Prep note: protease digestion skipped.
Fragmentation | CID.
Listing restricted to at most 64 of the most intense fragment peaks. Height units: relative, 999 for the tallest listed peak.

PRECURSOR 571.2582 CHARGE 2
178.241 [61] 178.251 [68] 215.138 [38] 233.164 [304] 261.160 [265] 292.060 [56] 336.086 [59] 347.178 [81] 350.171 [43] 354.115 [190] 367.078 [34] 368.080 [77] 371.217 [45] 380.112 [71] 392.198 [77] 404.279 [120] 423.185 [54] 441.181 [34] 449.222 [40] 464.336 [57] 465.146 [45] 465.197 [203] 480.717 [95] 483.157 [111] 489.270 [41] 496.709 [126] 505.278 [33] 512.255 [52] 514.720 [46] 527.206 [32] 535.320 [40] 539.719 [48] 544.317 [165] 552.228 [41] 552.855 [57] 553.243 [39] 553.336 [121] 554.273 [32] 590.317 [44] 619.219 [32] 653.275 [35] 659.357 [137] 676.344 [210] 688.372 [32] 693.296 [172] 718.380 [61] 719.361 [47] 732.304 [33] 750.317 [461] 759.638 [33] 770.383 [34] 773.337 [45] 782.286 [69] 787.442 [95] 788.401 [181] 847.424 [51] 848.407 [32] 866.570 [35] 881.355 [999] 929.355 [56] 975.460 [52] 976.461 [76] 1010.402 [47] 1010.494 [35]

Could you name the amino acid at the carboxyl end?
M (methionine).

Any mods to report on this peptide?
Yes, specifically oxidation on M9.

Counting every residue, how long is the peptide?
It contains 9 residues.

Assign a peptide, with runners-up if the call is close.
FLQDTIEEM[Oxidation] - 85%; another sequence or form - 15%

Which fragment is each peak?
[(881.355, "y7"), (261.160, "b2"), (718.380, "b6"), (847.424, "b7"), (976.461, "b8"), (233.164, "a2")]
Likely interfering peptide: FLDLTEQEF, 2+, precursor 571.27. Ions: y3 423.185, b4 489.270, y4 552.228, b5 590.317, y5 653.275, b6 719.361